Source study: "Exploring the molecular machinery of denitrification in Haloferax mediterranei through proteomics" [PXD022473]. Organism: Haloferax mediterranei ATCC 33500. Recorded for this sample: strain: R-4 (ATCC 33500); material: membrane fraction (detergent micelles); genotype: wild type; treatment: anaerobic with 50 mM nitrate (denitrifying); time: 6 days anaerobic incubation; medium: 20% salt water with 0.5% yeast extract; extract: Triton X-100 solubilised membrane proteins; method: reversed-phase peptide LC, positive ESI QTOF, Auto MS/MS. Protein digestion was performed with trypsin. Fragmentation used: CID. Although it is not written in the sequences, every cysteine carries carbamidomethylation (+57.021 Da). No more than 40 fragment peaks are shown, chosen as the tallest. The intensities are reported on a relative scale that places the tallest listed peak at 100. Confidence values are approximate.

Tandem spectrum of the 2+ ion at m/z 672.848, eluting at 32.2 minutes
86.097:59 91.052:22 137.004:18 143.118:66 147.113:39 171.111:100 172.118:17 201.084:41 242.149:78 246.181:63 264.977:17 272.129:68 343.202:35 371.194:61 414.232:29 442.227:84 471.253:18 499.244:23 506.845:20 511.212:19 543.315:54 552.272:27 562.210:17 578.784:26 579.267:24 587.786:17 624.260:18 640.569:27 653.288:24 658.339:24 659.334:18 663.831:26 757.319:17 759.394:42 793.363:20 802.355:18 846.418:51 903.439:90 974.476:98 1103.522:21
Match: GIAEAGSTDPAEVK - fairly high
PTMs: none; Chemical formula: C56H93N15O23; Calculated mass: 1343.6569 Da; Intensity explained: 74%; Cleavages seen: 10 of 13; Measured neutral mass: 1343.681 Da
Peak identities: 86.097 -> imm. L/I, 143.118 -> a2+, 147.113 -> y1+, 171.111 -> b2+, 242.149 -> b3+, 246.181 -> y2+, 371.194 -> b4+, 414.232 -> a5+, 442.227 -> b5+, 471.253 -> a6+, 499.244 -> b6+, 543.315 -> y5+, 552.272 -> y11++, 578.784 -> y12-H2O++, 579.267 -> y12-NH3++, 587.786 -> y12++, 658.339 -> y6+, 663.831 -> p-H2O++, 759.394 -> y7+, 802.355 -> b9+, 846.418 -> y8+, 903.439 -> y9+, 974.476 -> y10+, 1103.522 -> y11+